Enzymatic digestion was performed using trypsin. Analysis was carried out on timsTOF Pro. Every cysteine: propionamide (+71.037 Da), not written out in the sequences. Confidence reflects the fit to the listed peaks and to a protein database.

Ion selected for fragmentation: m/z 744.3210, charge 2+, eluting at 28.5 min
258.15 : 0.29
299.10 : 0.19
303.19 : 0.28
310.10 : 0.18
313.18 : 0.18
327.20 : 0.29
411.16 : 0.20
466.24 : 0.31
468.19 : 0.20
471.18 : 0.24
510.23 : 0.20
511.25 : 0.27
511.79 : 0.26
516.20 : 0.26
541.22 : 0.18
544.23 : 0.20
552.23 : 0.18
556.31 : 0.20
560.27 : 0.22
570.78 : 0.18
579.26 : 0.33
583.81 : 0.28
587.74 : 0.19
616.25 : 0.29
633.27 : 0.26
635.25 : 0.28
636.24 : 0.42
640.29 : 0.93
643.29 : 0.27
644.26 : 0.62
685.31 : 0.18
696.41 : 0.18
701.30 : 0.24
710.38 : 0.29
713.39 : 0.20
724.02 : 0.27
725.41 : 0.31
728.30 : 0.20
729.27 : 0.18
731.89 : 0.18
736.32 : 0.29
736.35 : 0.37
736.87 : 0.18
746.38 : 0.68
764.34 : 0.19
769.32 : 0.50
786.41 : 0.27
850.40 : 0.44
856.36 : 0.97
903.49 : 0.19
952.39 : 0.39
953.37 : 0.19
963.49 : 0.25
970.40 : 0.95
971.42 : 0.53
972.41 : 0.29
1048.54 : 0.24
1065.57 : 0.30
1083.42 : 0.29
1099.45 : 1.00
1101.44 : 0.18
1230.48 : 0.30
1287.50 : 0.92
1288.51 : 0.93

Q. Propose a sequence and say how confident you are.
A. SIGMENSECYQR
Certainty: 0.99

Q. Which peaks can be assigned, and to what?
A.
* 466.24 = y3
* 640.29 = y4
* 769.32 = y5
* 856.36 = y6
* 970.40 = y7
* 1099.45 = y8
* 1230.48 = y9
* 1287.50 = y10
* 644.26 = y10^2+
* 258.15 = b3
* 952.39 = y7-H2O
* 953.37 = y7-NH3
* 541.22 = y8-H2O^2+
* 635.25 = y10-H2O^2+
* 701.30 = b7-H2O
* 1288.51 = y10 iso1

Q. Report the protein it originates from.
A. Major facilitator superfamily domain-containing protein 4A (MFSD4A, Q8N468), residues 503 to 514.

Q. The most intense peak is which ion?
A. The ion at m/z 1099.45 is y8, corresponding to the last 8 residues (ENSECYQR), charge 1+.

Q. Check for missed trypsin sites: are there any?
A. There are none.

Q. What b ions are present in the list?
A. b3.